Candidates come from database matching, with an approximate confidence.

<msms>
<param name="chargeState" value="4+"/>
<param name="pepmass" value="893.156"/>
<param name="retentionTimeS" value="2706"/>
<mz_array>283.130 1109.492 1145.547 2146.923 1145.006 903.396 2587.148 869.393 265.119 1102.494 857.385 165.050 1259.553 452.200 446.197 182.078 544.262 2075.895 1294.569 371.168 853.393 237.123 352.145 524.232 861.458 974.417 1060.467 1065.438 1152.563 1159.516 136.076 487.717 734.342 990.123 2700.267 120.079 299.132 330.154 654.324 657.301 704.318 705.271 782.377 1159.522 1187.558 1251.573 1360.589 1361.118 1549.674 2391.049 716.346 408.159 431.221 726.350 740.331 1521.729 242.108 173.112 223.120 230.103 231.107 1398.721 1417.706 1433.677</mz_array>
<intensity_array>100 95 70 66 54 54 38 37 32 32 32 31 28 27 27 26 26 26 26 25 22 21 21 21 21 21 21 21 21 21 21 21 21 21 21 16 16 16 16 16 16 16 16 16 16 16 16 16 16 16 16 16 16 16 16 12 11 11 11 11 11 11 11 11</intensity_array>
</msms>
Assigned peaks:
y1 +Y	182.078
y2 +T	283.130
y3 +Y	446.197
y21(2+)	1060.467
y28(2+)	1433.677
b5	544.262
b6 +C[Carbamidomethyl]	704.318
b8 +QA	903.396
b8(2+)	452.200
b9 +A	974.417
b9(2+)	487.717
b10 +Q	1102.494
b11 +G	1159.516
b14 +QYV	1549.674
b20	2075.895
b21 +A	2146.923
b21(3+)	716.346
b22(2+) +A	1109.492
b23(2+) +A	1145.006
b25(2+) +TQ	1259.553
y2-H2O	265.119
y27-H2O(2+)	1360.589
y27-NH3(2+)	1361.118
b7-NH3(2+)	408.159
b21-NH3(2+)	1065.438
b26-H2O	2587.148
b26-NH3(2+)	1294.569
b27-H2O	2700.267
internal SYT	352.145
immonium F	120.079
immonium Y	136.076
Putative IDs: {"RAMANC[Carbamidomethyl]QAAQGQYVHTGSSGAAATQSLFTASYTY": "90%"}
Elemental formula: C151H229N45O52S2
Calculated mass: 3568.6100 Da
Matched intensity: 60%
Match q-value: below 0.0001
Observed mass: 3568.595 Da
Order not fixed by the main ion series: R1-N5, Q7-A8, Q12-Y13, H15-G20, T24-Q25, S26-S31

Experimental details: Protease used: trypsin.